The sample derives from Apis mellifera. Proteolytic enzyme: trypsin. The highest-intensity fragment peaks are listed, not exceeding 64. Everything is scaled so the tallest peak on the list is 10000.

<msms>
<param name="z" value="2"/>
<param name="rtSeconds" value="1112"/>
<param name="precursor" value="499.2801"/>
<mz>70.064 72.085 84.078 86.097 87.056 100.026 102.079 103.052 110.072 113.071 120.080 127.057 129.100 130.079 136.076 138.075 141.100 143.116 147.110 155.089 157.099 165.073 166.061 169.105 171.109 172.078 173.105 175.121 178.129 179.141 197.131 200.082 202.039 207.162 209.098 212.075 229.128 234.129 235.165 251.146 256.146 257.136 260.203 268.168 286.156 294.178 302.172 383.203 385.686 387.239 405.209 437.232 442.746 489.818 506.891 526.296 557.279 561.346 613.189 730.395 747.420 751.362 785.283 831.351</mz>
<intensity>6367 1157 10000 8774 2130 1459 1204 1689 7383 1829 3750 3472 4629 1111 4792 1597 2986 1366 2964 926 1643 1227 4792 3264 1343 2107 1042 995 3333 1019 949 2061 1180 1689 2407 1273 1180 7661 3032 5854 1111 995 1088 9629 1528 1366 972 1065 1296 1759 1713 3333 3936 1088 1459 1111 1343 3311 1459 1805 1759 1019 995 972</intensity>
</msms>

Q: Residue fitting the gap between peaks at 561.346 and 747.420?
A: The observed gap, 186.074, agrees with the residue mass of tryptophan (W), 186.079.

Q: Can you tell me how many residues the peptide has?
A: 8 amino acid residues.

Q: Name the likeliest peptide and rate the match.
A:
- IHWPVAFK (very likely)

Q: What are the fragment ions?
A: imm(K-NH3) 84.078; PVA internal 268.168; imm(L/I) 86.097; imm(H) 110.072; imm(P) 70.064; b2 251.146; y1-H2O 129.100; y7²⁺ 442.746; imm(F) 120.080; b3 437.232; y5 561.346; y1 147.110; y6-NH3 730.395; y6 747.420; y2 294.178; WPV internal 383.203

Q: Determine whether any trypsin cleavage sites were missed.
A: None present.